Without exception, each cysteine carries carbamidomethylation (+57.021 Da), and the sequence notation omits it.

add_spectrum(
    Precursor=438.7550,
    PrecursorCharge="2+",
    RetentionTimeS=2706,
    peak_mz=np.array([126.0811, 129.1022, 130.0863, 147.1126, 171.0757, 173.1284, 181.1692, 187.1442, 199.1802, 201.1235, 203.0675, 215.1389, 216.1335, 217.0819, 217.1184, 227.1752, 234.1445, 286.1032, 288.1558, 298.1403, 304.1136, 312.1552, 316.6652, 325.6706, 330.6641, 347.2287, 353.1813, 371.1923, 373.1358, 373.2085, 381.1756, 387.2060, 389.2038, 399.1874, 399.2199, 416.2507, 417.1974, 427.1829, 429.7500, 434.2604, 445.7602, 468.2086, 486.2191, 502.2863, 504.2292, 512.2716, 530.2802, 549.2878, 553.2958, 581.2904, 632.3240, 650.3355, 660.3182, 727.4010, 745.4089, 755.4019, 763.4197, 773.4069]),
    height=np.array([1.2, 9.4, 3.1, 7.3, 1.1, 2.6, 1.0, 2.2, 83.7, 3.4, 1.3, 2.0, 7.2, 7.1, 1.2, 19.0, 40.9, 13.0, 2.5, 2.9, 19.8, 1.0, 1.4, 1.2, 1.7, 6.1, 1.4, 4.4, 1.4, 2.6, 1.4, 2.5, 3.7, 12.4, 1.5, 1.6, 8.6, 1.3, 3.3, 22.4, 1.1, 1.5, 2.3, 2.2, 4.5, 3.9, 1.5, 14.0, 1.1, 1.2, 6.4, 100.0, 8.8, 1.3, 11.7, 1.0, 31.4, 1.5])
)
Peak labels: y(1)+ +K at 147.1126 | y(2)+ +S at 234.1445 | y(3)+ +I at 347.2287 | y(4)+ +S at 434.2604 | y(5)+ +D at 549.2878 | y(6)+ +T at 650.3355 | y(6)++ at 325.6706 | y(7)+ +L at 763.4197 | b(2)+ +LL at 227.1752 | b(5)+ +TDS at 530.2802 | y(1)-H2O+ at 129.1022 | y(1)-NH3+ at 130.0863 | y(2)-H2O+ at 216.1335 | y(2)-NH3+ at 217.1184 | y(4)-H2O+ at 416.2507 | y(6)-H2O+ at 632.3240 | y(6)-H2O++ at 316.6652 | y(7)-H2O+ at 745.4089 | y(7)-H2O++ at 373.2085 | b(5)-H2O+ at 512.2716 | a(2)+ at 199.1802 | a(5)+ at 502.2863 | precursor-H2O++ at 429.7500 | internal SI-CO at 173.1284 | internal LT-CO at 187.1442 | internal SI at 201.1235 | internal DS at 203.0675 | internal LT at 215.1389 | internal TD at 217.0819 | internal TDS-H2O at 286.1032 | internal SIS at 288.1558 | internal TDS at 304.1136 | internal LTDS at 417.1974
Peptide call: LLTDSISK
Reliability: 99%
Mods: none | Elemental formula: C38H69N9O14 | Monoisotopic mass: 875.4964 Da | Bonds covered: 7 of 7 | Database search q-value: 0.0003 | Measured neutral mass: 875.495 Da | Specificity: one end was not made by the enzyme

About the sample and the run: Cleavage enzyme: trypsin. Spectra were recorded on Orbitrap Exploris 480 using HCD fragmentation.